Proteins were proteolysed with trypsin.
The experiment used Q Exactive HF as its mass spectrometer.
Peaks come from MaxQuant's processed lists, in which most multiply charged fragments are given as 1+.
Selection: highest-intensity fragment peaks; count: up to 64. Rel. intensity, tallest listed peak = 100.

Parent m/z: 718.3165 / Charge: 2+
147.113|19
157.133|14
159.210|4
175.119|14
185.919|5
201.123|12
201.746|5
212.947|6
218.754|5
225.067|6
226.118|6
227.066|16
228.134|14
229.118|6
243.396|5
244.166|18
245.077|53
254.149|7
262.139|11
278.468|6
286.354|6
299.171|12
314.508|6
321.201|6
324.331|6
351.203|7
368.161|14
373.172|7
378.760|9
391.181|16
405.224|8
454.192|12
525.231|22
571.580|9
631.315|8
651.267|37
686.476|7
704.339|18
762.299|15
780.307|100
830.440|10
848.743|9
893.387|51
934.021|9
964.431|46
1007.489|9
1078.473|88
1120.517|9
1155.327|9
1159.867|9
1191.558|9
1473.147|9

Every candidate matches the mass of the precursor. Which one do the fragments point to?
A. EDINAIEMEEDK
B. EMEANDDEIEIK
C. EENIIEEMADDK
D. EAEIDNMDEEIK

A (EDINAIEMEEDK). Matched b and y fragment ions: 10 for A, 1 for B, 2 for C and 1 for D.

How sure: near certain
Assigned peaks: 147.113 = y1; 262.139 = y2; 391.181 = y3; 651.267 = y5; 780.307 = y6; 893.387 = y7; 964.431 = y8; 1078.473 = y9; 1191.558 = y10; 245.077 = b2; 373.172 = y3-H2O; 762.299 = y6-H2O; 227.066 = b2-H2O; 454.192 = b4-H2O; 525.231 = b5-H2O; 201.123 = int DI-CO; 228.134 = int IN; 229.118 = int DI; 299.171 = int INA